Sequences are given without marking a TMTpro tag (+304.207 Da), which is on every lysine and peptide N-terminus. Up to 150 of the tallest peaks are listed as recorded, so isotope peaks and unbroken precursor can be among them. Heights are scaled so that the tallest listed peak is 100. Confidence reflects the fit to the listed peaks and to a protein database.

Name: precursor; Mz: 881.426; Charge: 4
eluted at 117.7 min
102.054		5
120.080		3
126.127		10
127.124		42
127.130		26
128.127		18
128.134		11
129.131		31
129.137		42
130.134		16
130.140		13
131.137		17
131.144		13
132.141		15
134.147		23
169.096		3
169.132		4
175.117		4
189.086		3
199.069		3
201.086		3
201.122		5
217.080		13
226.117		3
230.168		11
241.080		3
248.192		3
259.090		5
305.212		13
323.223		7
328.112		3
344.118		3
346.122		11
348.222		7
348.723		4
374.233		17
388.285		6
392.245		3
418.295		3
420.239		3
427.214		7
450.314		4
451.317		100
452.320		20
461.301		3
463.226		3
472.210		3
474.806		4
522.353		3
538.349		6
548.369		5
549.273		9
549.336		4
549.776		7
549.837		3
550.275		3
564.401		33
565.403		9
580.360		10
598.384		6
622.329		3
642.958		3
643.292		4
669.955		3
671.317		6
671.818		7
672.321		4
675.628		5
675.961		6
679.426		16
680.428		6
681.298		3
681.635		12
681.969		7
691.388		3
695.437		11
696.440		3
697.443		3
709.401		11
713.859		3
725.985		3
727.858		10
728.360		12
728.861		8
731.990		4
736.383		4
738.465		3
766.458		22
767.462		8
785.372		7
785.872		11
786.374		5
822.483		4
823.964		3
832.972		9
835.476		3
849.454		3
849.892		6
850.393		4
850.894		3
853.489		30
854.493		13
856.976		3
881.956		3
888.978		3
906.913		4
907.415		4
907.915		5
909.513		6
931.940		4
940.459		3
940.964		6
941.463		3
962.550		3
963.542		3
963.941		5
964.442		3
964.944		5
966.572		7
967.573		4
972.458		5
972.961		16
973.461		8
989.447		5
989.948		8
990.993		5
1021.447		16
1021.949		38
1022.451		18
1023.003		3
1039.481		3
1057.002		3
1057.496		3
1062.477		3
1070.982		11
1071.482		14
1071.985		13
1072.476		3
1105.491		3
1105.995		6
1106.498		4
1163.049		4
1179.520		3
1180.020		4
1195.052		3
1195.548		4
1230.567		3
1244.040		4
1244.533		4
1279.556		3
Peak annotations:
| m/z | ion |
|---|---|
| 451.32 | y1 +K |
| 564.40 | y2 +I |
| 679.43 | y3 +D |
| 766.46 | y4 +S |
| 853.49 | y5 +S |
| 966.57 | y6 +L |
| 472.21 | b1 +S[+79.9663] |
| 427.21 | b4²⁺ +PQR |
| 549.27 | b6²⁺ +PF |
| 671.32 | b8²⁺ +PM[+15.9949] |
| 727.86 | b9²⁺ +I |
| 785.37 | b10²⁺ +D |
| 849.89 | b11²⁺ +E |
| 906.91 | b12²⁺ +N |
| 963.94 | b13²⁺ +N |
| 1021.45 | b14²⁺ +D |
| 1070.98 | b15²⁺ +V |
| 835.48 | y5-H2O |
| 622.33 | b8-H3PO4²⁺ |
| 736.38 | b10-H3PO4²⁺ |
| 972.46 | b14-H3PO4²⁺ |
| 1062.48 | b15-NH3²⁺ |
| 1105.49 | b16-H2O²⁺ |
| 189.09 | int. SE-CO |
| 199.07 | int. SE-H2O |
| 201.09 | int. EA |
| 201.12 | int. LS |
| 217.08 | int. SE |
| 226.12 | int. PQ |
| 241.08 | int. EE-H2O |
| 259.09 | int. EE |
| 328.11 | int. SEE-H2O |
| 344.12 | int. NND |
| 346.12 | int. SEE |
| 102.05 | immonium E |
| 120.08 | immonium F |
| 305.21 | intact tag |
| 126.13 | tag reporter |
| 127.12 | tag reporter |
| 127.13 | tag reporter |
| 128.13 | tag reporter |
| 128.13 | tag reporter |
| 129.13 | tag reporter |
| 129.14 | tag reporter |
| 130.13 | tag reporter |
| 130.14 | tag reporter |
| 131.14 | tag reporter |
| 131.14 | tag reporter |
| 132.14 | tag reporter |
| 134.15 | tag reporter |
| 452.32 | y1 M+1 |
| 549.78 | b6²⁺ M+1 |
| 550.28 | b6²⁺ M+2 |
| 565.40 | y2 M+1 |
| 671.82 | b8²⁺ M+1 |
| 672.32 | b8²⁺ M+2 |
| 680.43 | y3 M+1 |
| 728.36 | b9²⁺ M+1 |
| 728.86 | b9²⁺ M+2 |
| 767.46 | y4 M+1 |
| 785.87 | b10²⁺ M+1 |
| 786.37 | b10²⁺ M+2 |
| 850.39 | b11²⁺ M+1 |
| 850.89 | b11²⁺ M+2 |
| 854.49 | y5 M+1 |
| 907.42 | b12²⁺ M+1 |
| 907.92 | b12²⁺ M+2 |
| 964.44 | b13²⁺ M+1 |
| 964.94 | b13²⁺ M+2 |
| 967.57 | y6 M+1 |
| 1021.95 | b14²⁺ M+1 |
| 1022.45 | b14²⁺ M+2 |
| 1071.48 | b15²⁺ M+1 |
| 1071.99 | b15²⁺ M+2 |
| 1106.00 | b16-H2O²⁺ M+1 |
| 1106.50 | b16-H2O²⁺ M+2 |
Interpretation: S[+79.9663]PQRPFPM[+15.9949]IDENNDVSEEALSSDIK - high
Monoisotopic mass: 3521.6882 Da
Intensity explained: 72%
Residues the ladder does not order: P2-R4, P5-F6, P7-M8, S16-A19

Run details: Sample details: fraction: 5. Enzyme: trypsin. The method of fragmentation was HCD.